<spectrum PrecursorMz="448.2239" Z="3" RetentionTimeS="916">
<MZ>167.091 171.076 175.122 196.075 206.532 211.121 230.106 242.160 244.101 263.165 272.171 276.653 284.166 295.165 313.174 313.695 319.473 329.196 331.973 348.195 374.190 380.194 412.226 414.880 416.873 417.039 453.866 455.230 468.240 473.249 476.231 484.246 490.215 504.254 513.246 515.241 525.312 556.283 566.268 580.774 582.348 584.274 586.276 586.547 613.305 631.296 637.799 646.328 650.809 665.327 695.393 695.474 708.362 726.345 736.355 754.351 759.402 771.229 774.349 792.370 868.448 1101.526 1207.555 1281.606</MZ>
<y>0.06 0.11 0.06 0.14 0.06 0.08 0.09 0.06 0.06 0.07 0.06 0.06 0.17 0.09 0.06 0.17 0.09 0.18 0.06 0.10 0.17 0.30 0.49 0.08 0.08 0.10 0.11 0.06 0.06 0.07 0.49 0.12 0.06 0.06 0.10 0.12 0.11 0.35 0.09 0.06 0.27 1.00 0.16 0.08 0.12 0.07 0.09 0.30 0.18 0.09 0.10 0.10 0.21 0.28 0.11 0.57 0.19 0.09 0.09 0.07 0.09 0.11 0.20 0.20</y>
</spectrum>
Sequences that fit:
1) VSAGPGPMGLM(+15.99)GPR, 0.98
PTMs: oxidation on M11; Precursor error: -2.6 ppm; Protein match: Collagen alpha-2(I) chain (Col1a2, P02466); Measured neutral mass: 1341.650 Da; Residues the ladder does not order: V1-P5, G6-M8
Marked peaks:
175.122  y1
272.171  y2
329.196  y3
476.231  y4
295.165  y5(2+)
646.328  y6
412.226  b5
754.351  b9
230.106  y4-NH3(2+)
263.165  y5-CH4SO(2+)
613.305  y13-H2O(2+)
736.355  b9-H2O

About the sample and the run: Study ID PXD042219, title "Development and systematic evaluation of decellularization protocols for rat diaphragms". Source species: Rattus norvegicus. About 5 mg decellularized diaphragm tissue was homogenized and lyophilized, then digested by filter-aided sample preparation (FASP). Nano-LC (UltiMate 3000) coupled to an ESI-QTOF Impact II mass spectrometer. Protein digestion was performed with trypsin. Tandem mass spectra were obtained on impact II.